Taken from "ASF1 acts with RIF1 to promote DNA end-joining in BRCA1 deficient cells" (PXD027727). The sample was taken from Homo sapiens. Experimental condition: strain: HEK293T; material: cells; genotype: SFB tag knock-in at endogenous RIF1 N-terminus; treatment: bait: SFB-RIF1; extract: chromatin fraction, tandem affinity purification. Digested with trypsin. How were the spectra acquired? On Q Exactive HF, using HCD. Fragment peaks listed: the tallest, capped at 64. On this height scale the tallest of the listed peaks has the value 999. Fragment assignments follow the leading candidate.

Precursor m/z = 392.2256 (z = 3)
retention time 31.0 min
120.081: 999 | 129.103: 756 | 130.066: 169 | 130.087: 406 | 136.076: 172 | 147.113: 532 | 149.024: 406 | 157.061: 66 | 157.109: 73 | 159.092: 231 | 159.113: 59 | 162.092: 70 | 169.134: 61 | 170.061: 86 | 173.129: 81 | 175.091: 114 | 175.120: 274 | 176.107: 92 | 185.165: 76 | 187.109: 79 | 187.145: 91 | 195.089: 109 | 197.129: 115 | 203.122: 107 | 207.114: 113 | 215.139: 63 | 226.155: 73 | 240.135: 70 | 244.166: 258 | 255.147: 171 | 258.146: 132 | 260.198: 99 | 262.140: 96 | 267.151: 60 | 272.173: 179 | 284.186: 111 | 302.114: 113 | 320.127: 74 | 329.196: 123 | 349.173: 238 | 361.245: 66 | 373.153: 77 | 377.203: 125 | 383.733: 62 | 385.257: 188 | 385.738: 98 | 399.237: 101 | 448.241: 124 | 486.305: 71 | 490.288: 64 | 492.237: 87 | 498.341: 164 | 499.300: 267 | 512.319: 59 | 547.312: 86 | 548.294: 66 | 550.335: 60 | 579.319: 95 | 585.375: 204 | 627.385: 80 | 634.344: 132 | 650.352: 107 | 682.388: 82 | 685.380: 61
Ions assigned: 129.103 [y1-H2O] | 130.066 [y2-NH3++] | 130.087 [y1-NH3] | 147.113 [y1] | 159.092 [immonium W] | 258.146 [y2-H2O] | 377.203 [y3] | 490.288 [y4] | 499.300 [b4] | 685.380 [b5]
Putative IDs:
1. RKVDWLTEK (very strong, 99%)
Modified residues: none | Molecular formula: C53H87N15O15 | Calculated monoisotopic mass: 1173.6506 Da | Intensity explained: 28% | Bond coverage: 4 of 8